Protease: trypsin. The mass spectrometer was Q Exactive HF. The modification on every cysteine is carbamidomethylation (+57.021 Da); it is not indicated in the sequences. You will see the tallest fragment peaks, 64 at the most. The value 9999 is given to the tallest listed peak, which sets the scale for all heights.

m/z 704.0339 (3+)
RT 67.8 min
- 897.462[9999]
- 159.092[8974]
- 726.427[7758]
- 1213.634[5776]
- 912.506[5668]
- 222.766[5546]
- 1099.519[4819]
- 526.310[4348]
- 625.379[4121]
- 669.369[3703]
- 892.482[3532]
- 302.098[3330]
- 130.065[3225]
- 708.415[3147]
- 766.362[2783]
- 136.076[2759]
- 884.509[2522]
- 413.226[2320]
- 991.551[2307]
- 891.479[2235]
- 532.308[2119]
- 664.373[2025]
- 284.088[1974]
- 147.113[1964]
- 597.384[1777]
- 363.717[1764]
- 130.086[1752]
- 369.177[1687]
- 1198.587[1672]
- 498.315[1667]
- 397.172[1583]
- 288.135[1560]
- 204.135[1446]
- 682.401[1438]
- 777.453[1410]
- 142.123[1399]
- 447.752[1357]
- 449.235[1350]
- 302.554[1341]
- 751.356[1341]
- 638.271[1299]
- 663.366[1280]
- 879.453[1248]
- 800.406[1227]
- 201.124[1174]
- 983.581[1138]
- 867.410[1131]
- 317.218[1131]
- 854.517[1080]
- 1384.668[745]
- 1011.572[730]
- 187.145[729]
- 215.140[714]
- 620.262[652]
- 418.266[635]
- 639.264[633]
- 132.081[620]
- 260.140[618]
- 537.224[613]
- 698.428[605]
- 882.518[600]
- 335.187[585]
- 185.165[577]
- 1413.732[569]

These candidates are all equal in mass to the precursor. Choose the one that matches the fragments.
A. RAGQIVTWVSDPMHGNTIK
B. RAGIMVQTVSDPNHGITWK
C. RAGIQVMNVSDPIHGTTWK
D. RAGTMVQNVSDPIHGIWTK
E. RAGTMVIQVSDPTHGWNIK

A, sequence RAGQIVTWVSDPMHGNTIK.

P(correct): 0.99
Assigned peaks: 130.086 [y1-NH3]; 147.113 [y1]; 159.092 [immonium W]; 187.145 [TI-CO internal]; 201.124 [VT internal]; 215.140 [TI internal]; 260.140 [TW-CO internal]; 288.135 [TW internal]; 335.187 [y6^2+]; 363.717 [b7^2+]; 413.226 [b4]; 447.752 [b8-H2O^2+]; 449.235 [y8^2+]; 498.315 [a5]; 526.310 [b5]; 532.308 [y5]; 537.224 [PMHGN internal]; 597.384 [a6]; 625.379 [b6]; 638.271 [PMHGNT internal]; 669.369 [y6]; 698.428 [a7]; 708.415 [b7-H2O]; 726.427 [b7]; 800.406 [y7]; 879.453 [y8-H2O]; 884.509 [a8]; 897.462 [y8]; 912.506 [b8]; 983.581 [a9]; 1011.572 [b9]; 1099.519 [y10]; 1198.587 [y11]; 1213.634 [b11]; 1384.668 [y12]